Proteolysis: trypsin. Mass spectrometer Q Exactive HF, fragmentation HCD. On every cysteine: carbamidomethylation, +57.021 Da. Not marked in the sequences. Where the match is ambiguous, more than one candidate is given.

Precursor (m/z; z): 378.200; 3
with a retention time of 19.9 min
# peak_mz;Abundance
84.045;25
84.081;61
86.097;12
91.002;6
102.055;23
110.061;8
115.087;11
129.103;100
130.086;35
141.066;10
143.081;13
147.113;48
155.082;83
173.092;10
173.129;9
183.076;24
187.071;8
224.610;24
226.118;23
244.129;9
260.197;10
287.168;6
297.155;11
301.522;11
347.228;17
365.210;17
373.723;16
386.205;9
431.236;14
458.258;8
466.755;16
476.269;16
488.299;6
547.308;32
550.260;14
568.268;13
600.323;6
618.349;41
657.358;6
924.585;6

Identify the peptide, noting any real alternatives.
EAADKAAESLK - very strong

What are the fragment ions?
y1-H2O 129.103; imm(K-NH3) 84.081; y1 147.113; y6 618.349; y1-NH3 130.086; y5 547.308; imm(E-H2O) 84.045; b2-H2O 183.076; a1 102.055; y7-NH3²⁺ 365.210; y3 347.228; y4 476.269; y9²⁺ 466.755; y7²⁺ 373.723; y8²⁺ 431.236; int. AA 143.081; b6-H2O 568.268; imm(L/I) 86.097; int. AA-CO 115.087; y2 260.197; a2 173.092; a3 244.129; int. AADK 386.205; y4-H2O 458.258; int. AD 187.071